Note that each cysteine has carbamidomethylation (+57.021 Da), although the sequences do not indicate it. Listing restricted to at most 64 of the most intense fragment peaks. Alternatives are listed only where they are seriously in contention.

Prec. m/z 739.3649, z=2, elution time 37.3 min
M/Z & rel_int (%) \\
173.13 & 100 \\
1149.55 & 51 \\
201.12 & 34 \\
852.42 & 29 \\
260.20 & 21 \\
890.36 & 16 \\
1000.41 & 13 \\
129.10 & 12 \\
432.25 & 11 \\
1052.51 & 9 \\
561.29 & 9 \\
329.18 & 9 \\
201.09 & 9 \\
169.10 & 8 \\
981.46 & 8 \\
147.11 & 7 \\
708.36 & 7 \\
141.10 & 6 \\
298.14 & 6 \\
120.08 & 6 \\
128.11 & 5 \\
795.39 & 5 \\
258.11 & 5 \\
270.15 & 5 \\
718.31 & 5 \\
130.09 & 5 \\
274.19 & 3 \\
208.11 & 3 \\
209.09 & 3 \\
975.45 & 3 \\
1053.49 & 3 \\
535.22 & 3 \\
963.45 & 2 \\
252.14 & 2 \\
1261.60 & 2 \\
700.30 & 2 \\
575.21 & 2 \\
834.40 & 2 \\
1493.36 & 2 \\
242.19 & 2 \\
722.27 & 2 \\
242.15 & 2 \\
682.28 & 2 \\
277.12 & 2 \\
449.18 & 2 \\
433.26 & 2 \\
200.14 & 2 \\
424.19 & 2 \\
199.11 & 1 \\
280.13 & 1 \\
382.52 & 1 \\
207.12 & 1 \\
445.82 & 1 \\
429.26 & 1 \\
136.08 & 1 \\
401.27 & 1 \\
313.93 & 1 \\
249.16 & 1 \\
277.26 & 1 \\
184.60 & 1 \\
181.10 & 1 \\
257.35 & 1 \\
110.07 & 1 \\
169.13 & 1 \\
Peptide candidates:
1. SIQPAEGSFEGDLK (confident, 99%)
Modifications: none; Elemental formula: C64H100N16O24; Intensity explained: 79%; Cleavages seen: 11 of 13; Taxon: Homo sapiens; Observed mass: 1476.715 Da; Order taken from the database: S1-I2, G11-D12
Peak labels:
120.08 → F immonium
129.10 → y1-H2O
130.09 → y1-NH3
141.10 → internal PA-CO
147.11 → y1
169.10 → internal PA
173.13 → a2
201.09 → internal AE
201.12 → b2
242.15 → internal IQ
242.19 → y2-H2O
258.11 → internal AEG
260.20 → y2
277.12 → internal FE
280.13 → internal PAE-H2O
298.14 → internal PAE
329.18 → b3
432.25 → y4
561.29 → y5
708.36 → y6
795.39 → y7
834.40 → y8-H2O
852.42 → y8
963.45 → y9-H2O
981.46 → y9
1052.51 → y10
1149.55 → y11

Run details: Species of origin: Homo sapiens. Frag. method: HCD.